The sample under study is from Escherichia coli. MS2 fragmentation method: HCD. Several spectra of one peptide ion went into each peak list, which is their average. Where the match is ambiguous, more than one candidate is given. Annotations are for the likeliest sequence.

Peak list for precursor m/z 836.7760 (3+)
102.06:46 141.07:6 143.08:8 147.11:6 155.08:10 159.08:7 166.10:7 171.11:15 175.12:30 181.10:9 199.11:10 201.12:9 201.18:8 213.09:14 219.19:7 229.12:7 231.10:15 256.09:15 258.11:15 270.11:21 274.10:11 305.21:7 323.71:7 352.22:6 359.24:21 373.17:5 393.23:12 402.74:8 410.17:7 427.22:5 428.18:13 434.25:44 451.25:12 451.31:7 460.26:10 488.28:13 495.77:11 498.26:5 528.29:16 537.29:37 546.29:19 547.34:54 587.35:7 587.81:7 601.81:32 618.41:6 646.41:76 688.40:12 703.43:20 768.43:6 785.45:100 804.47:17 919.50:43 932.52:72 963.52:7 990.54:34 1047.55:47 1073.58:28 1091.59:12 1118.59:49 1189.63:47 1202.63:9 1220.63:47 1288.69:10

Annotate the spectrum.
175.12 y1, 359.24 y3, 488.28 y4, 587.35 y5, 688.40 y6, 785.45 y7, 393.23 y7²⁺, 932.52 y8, 1047.55 y9, 1118.59 y10, 1189.63 y11, 1288.69 y12, 434.25 b1, 547.34 b2, 646.41 b3, 703.43 b4, 804.47 b5, 919.50 b6, 990.54 b7, 1091.59 b8, 1220.63 b9, 768.43 y7-NH3, 1073.58 b8-H2O, 1202.63 b9-H2O, 618.41 a3, 141.07 GT-H2O internal, 143.08 AA internal, 159.08 GT internal, 171.11 VA internal, 181.10 PT-H2O internal, 199.11 PT internal, 201.12 TV internal, 213.09 TE-H2O internal, 229.12 EV internal, 231.10 TE internal, 256.09 GTD-H2O internal, 258.11 AAD internal, 274.10 GTD internal, 373.17 VGTD internal, 427.22 PTVE internal, 498.26 PTVEA internal, 102.06 immonium E, 305.21 whole tag

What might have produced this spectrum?
1. (+304.21)-ELVGTDATEVAADFPTVEALR	99%

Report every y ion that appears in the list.
y1, y3, y4, y5, y6, y7, y8, y9, y10, y11 and y12.